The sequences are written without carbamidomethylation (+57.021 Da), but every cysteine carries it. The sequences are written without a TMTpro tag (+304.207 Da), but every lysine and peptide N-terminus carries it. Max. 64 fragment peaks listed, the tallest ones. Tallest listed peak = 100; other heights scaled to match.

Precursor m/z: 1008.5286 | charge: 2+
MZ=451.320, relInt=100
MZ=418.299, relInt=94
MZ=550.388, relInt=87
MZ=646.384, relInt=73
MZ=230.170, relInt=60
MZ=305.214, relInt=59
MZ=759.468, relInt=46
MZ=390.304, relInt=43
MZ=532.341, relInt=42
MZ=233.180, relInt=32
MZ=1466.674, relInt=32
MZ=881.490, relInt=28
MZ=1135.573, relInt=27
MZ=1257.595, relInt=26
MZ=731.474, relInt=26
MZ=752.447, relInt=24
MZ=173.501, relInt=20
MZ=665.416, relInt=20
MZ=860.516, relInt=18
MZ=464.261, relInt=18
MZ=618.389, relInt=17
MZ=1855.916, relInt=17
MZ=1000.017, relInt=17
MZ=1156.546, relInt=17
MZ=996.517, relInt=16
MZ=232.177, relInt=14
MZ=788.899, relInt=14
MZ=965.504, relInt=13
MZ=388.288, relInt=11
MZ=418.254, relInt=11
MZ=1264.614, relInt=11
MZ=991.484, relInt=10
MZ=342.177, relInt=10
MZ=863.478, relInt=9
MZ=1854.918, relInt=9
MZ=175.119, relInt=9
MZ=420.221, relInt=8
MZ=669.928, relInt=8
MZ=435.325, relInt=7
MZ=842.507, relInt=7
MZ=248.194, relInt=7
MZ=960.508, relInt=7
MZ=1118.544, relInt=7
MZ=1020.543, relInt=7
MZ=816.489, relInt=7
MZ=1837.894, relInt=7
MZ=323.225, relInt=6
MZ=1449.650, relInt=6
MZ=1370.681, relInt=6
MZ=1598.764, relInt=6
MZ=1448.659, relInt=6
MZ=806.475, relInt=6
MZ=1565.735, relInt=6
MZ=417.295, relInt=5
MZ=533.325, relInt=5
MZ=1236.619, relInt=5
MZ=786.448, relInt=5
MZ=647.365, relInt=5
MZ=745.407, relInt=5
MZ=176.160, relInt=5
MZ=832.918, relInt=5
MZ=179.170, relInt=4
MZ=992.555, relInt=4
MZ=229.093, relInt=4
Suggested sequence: LNNLTCDESDVK (near certain)
Calculated monoisotopic mass: 2015.0491 Da | Explained intensity: 73% | Backbone bonds with an ion: 11 of 11 | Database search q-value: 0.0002 | Neutral mass: 2015.043 Da | Order taken from the database: none
Labelled peaks:
MZ=451.320, relInt=100, annotation=y(1)
MZ=418.299, relInt=94, annotation=b(1)
MZ=550.388, relInt=87, annotation=y(2)
MZ=646.384, relInt=73, annotation=b(3)
MZ=230.170, relInt=60, annotation=?
MZ=305.214, relInt=59, annotation=tag ion
MZ=759.468, relInt=46, annotation=b(4)
MZ=390.304, relInt=43, annotation=a(1)
MZ=532.341, relInt=42, annotation=b(2)
MZ=233.180, relInt=32, annotation=?
MZ=1466.674, relInt=32, annotation=b(10)
MZ=881.490, relInt=28, annotation=y(5)
MZ=1135.573, relInt=27, annotation=b(7)
MZ=1257.595, relInt=26, annotation=y(8)
MZ=731.474, relInt=26, annotation=a(4)
MZ=752.447, relInt=24, annotation=y(4)
MZ=173.501, relInt=20, annotation=?
MZ=665.416, relInt=20, annotation=y(3)
MZ=860.516, relInt=18, annotation=b(5)
MZ=464.261, relInt=18, annotation=?
MZ=618.389, relInt=17, annotation=a(3)
MZ=1855.916, relInt=17, annotation=?
MZ=1000.017, relInt=17, annotation=precursor-NH3²⁺
MZ=1156.546, relInt=17, annotation=y(7)
MZ=996.517, relInt=16, annotation=y(6)
MZ=232.177, relInt=14, annotation=?
MZ=788.899, relInt=14, annotation=?
MZ=965.504, relInt=13, annotation=?
MZ=388.288, relInt=11, annotation=?
MZ=418.254, relInt=11, annotation=?
MZ=1264.614, relInt=11, annotation=b(8)
MZ=991.484, relInt=10, annotation=?
MZ=342.177, relInt=10, annotation=internal-NNL
MZ=863.478, relInt=9, annotation=y(5)-H2O
MZ=1854.918, relInt=9, annotation=?
MZ=175.119, relInt=9, annotation=?
MZ=420.221, relInt=8, annotation=?
MZ=669.928, relInt=8, annotation=?
MZ=435.325, relInt=7, annotation=?
MZ=842.507, relInt=7, annotation=b(5)-H2O
MZ=248.194, relInt=7, annotation=?
MZ=960.508, relInt=7, annotation=?
MZ=1118.544, relInt=7, annotation=b(7)-NH3
MZ=1020.543, relInt=7, annotation=b(6)
MZ=816.489, relInt=7, annotation=?
MZ=1837.894, relInt=7, annotation=?
MZ=323.225, relInt=6, annotation=?
MZ=1449.650, relInt=6, annotation=b(10)-NH3
MZ=1370.681, relInt=6, annotation=y(9)
MZ=1598.764, relInt=6, annotation=y(11)
MZ=1448.659, relInt=6, annotation=b(10)-H2O
MZ=806.475, relInt=6, annotation=?
MZ=1565.735, relInt=6, annotation=b(11)
MZ=417.295, relInt=5, annotation=?
MZ=533.325, relInt=5, annotation=?
MZ=1236.619, relInt=5, annotation=a(8)
MZ=786.448, relInt=5, annotation=?
MZ=647.365, relInt=5, annotation=?
MZ=745.407, relInt=5, annotation=?
MZ=176.160, relInt=5, annotation=?
MZ=832.918, relInt=5, annotation=?
MZ=179.170, relInt=4, annotation=?
MZ=992.555, relInt=4, annotation=a(6)
MZ=229.093, relInt=4, annotation=internal-NN

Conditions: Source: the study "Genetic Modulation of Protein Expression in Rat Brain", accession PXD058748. organism=Rattus norvegicus. Recorded for this sample: material: whole brain. The digest was prepared with trypsin. Instrument used: Orbitrap Fusion. Fragmentation used: HCD.